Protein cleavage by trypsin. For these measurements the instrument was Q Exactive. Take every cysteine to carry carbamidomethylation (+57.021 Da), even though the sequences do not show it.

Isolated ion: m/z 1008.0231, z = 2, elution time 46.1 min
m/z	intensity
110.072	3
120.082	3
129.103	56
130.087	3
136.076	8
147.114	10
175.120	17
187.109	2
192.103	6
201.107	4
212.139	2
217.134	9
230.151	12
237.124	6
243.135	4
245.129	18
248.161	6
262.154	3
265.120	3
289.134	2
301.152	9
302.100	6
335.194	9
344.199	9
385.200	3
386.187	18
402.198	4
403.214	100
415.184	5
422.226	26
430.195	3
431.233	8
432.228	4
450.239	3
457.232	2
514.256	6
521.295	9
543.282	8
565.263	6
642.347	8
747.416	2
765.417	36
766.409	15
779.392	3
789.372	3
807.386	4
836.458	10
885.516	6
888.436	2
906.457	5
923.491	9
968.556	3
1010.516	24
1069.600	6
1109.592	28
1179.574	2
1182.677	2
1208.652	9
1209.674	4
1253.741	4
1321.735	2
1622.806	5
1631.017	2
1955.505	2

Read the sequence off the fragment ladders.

The neutral mass calculated from the precursor m/z 1008.0231 and charge 2+ is 2014.032 Da.

y series, C-terminal end first, starting from the mass of water plus a proton (19.018):
y1 147.114: +128.096 = K
y2 248.161: +101.047 = T
y3 335.194: +87.033 = S
y4 422.226: +87.032 = S
y5 521.295: +99.069 = V
y7 765.417: +244.122 = a mass that would fit F + P, or L/I + M
y8 836.458: +71.041 = A
y9 923.491: +87.033 = S
y10 1010.516: +87.025 = S
y11 1109.592: +99.076 = V
y12 1208.652: +99.060 = V
y13 1321.735: +113.083 = L/I
y? 1622.806: +301.071 = unidentified residues
From the last y ion to the whole peptide (MH+): 392.23 = unidentified residues

b series | from N-terminus | start H+ (1.007):
b2 265.120: +264.113 = a mass that would fit T + Y
b4 450.239: +185.119 = a mass that would fit G + K
b5 565.263: +115.024 = D
b7 807.386: +242.123 = a mass that would fit E + L/I, or K + N
b8 906.457: +99.071 = V
b? 1179.574: +273.117 = a mass that would fit C(+57.02) + L/I, or S + W

Given the precursor mass, the b ion at 265.120 and the y ion at 1622.806 break bonds that are 128.12 apart: K
Given the precursor mass, the b ion at 450.239 and the y ion at 1622.806 break bonds that are 57.00 apart: G
Given the precursor mass, the b ion at 565.263 and the y ion at 1321.735 break bonds that are 129.05 apart: E

Partial sequence: [264.113 Da]KGDELVVSSA[244.122 Da]VSSTK. L = Leu or Ile.

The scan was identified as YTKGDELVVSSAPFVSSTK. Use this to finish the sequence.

Gap 264.113 -> YT (264.111)
Gap 244.122 -> PF (244.121)
Total: 2014.026 Da calculated, 2014.032 Da from the precursor.

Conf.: 0.99
Explained peaks: F immonium 120.082, y1-H2O 129.103, y1-NH3 130.087, Y immonium 136.076, y1 147.114, int(VS) 187.109, int(PF-CO) 217.134, y2-H2O 230.151, a2 237.124, int(EL) 243.135, int(PF) 245.129, y2 248.161, b2 265.120, int(KGD) 301.152, int(GDE) 302.100, y3 335.194, int(PFV) 344.199, int(TKGD) 402.198, int(GDEL) 415.184, y4 422.226, int(KGDE) 430.195, int(PFVS) 431.233, b4-H2O 432.228, b4 450.239, int(DELV) 457.232, y5 521.295, b5 565.263, y7-H2O 747.416, y7 765.417, a7 779.392, b7-H2O 789.372, b7 807.386, y8 836.458, b8-H2O 888.436, b8 906.457, y9 923.491, y10 1010.516, y11 1109.592, b11 1179.574, y12 1208.652, y13 1321.735, y16 1622.806